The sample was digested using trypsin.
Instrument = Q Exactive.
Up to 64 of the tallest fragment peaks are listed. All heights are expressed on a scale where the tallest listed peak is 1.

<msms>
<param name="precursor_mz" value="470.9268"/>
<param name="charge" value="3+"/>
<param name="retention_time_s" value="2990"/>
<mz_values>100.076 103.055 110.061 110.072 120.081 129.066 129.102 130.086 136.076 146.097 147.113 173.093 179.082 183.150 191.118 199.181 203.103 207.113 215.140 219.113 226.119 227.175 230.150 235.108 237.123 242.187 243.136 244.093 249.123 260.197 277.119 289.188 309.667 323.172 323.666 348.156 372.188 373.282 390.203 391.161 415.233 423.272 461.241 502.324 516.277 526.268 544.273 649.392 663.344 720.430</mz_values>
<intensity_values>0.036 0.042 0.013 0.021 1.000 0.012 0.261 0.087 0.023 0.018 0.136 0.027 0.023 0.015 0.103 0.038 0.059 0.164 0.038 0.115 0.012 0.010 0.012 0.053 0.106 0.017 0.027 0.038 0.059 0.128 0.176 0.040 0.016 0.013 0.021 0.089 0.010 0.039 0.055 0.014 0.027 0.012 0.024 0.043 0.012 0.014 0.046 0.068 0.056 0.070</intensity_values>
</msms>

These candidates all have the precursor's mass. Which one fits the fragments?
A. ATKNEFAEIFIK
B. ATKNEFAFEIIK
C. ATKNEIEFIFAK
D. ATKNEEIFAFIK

Answer: B, ATKNEFAFEIIK. b and y ions that find a matching peak: 7 for A, 9 for B, 4 for C and 5 for D.

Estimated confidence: 0.99
Assignments: 120.081 is immonium F, 129.102 is y1-H2O, 130.086 is y1-NH3, 147.113 is y1, 173.093 is b2, 191.118 is FA-CO internal, 199.181 is II-CO internal, 215.140 is EI-CO internal, 219.113 is FA internal, 227.175 is II internal, 230.150 is TK internal, 242.187 is y2-H2O, 243.136 is EI internal, 244.093 is NE internal, 249.123 is EF-CO internal, 260.197 is y2, 277.119 is EF internal, 348.156 is EFA internal, 372.188 is KNE internal, 373.282 is y3, 390.203 is FEI internal, 391.161 is NEF internal, 415.233 is b4, 461.241 is AFEI internal, 502.324 is y4, 516.277 is a5, 526.268 is b5-H2O, 544.273 is b5, 649.392 is y5, 720.430 is y6